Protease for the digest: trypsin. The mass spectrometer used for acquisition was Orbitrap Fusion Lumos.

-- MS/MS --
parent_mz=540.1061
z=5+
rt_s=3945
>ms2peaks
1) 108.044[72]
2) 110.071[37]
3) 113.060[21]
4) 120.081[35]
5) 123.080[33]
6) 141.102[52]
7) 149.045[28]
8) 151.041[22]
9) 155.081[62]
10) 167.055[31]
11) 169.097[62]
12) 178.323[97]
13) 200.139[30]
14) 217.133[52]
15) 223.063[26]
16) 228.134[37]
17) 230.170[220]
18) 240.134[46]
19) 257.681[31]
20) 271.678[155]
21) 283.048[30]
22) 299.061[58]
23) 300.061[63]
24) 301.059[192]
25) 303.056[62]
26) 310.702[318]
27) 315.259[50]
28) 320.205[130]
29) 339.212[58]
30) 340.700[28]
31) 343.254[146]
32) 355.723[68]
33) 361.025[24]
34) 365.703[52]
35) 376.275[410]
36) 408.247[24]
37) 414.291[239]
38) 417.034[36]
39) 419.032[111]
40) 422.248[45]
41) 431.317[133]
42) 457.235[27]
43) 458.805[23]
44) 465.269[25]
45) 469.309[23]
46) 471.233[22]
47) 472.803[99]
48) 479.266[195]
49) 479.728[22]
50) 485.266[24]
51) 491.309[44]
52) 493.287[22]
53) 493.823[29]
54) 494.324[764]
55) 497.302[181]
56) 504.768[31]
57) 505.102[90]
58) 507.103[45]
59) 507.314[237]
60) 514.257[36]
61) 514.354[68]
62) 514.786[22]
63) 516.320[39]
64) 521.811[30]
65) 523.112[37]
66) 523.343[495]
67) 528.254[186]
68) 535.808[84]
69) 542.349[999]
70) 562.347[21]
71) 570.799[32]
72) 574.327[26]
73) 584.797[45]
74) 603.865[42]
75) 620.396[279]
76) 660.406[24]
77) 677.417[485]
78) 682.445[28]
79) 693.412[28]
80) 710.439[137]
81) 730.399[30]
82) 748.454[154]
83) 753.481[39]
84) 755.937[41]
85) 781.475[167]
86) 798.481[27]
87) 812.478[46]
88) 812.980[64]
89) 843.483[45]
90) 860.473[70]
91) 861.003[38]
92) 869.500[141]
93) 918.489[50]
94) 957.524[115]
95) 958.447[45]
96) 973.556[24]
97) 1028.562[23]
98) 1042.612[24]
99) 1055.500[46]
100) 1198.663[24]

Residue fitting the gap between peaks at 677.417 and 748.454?
They sit 71.037 apart, and that matches alanine (A) (residue mass 71.037).

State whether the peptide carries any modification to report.
Yes, the peptide is modified: a TMT 6/10/11-plex tag on the N-terminus, phosphorylation on S13 and a TMT 6/10/11-plex tag on K22.

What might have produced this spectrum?
(tmt)-IAQPAAPPARPAS(ph)ALNLAGPFK(tmt) 0.99

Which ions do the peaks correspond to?
y1 at 376.275, y2 at 523.343, y3 at 620.396, y3^2 at 310.702, y4 at 677.417, y4^2 at 339.212, y5 at 748.454, b1 at 343.254, b2 at 414.291, b3 at 542.349, b5 at 710.439, b6 at 781.475, b16^2 at 918.489, y15-98^2 at 861.003, b5-17 at 693.412, b14-98^2 at 755.937, b15-98^2 at 812.478, b16-98^2 at 869.500, a1 at 315.259, a3 at 514.354, a5 at 682.445, a6 at 753.481, int. PA-28 at 141.102, int. GP at 155.081, int. PA at 169.097, int. LN-28 at 200.139, int. LN at 228.134, int. PAA at 240.134, int. PPAR at 422.248, int. PARPA at 493.287, imm. F at 120.081, intact tag at 230.170, b15-98^2 isotope at 812.980